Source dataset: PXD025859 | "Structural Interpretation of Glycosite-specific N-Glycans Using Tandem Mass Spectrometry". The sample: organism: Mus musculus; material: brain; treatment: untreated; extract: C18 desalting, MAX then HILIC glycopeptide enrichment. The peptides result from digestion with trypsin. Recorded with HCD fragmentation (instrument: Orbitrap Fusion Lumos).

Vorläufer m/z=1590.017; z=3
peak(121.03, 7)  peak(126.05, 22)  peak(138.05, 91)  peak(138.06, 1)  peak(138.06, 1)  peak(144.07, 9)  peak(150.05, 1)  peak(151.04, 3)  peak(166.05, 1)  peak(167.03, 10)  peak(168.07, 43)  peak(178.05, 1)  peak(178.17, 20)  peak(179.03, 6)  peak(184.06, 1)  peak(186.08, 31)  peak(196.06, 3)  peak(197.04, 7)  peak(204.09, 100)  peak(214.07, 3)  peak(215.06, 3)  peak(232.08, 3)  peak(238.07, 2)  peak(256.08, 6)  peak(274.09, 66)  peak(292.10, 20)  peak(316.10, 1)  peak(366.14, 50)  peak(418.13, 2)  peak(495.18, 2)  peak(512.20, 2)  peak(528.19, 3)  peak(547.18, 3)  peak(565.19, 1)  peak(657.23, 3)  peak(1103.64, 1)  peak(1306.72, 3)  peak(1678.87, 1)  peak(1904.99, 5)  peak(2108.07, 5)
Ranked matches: unidentified